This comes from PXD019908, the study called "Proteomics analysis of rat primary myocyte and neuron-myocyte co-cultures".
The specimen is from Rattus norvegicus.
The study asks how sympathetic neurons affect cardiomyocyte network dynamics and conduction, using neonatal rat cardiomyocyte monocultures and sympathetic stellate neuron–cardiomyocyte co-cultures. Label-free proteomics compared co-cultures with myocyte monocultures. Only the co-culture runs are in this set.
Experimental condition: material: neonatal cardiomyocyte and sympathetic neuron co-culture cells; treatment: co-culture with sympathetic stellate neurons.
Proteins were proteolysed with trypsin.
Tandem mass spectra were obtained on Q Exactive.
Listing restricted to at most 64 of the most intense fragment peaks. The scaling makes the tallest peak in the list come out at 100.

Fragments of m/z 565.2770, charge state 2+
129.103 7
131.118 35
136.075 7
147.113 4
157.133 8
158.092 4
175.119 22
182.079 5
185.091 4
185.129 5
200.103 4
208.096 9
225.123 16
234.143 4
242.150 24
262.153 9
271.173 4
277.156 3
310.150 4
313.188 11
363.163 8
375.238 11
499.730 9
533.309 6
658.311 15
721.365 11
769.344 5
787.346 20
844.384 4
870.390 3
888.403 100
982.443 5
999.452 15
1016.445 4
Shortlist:
1) LQTEN[Ammonia-loss]GELSR (confidence 0.70)
2) another sequence or form (confidence 0.30)
Ions assigned: {"y1": 175.119, "y2": 262.153, "y3": 375.238, "y6": 658.311, "y7": 787.346, "y8": 888.403, "y9": 1016.445, "b2": 242.150, "y1-NH3": 158.092, "y7-H2O": 769.344, "y8-H2O": 870.390, "y9-NH3": 999.452, "y9-H2O++": 499.730, "b2-NH3": 225.123}